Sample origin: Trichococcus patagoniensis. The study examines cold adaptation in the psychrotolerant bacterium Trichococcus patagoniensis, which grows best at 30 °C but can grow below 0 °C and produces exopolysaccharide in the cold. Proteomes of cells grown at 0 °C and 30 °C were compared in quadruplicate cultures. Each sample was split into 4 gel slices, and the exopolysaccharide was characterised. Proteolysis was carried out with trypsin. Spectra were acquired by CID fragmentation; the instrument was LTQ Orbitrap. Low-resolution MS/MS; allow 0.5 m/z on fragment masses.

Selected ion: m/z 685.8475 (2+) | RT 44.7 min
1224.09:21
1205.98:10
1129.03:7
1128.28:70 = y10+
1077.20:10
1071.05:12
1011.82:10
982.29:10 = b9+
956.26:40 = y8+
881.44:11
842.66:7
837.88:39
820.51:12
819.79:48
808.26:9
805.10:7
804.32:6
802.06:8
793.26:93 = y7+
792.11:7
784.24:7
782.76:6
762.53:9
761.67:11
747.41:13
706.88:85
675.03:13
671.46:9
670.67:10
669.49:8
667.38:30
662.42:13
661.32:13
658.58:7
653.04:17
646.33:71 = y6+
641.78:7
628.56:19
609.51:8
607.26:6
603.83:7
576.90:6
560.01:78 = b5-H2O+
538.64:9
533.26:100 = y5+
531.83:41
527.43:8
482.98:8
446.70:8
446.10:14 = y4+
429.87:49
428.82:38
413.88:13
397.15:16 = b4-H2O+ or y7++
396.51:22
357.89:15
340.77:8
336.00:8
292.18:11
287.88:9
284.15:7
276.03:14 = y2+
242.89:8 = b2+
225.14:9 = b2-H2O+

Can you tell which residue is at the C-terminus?
Lysine, written K.

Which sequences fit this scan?
ELGDYFLSGLEK
Certainty: 0.99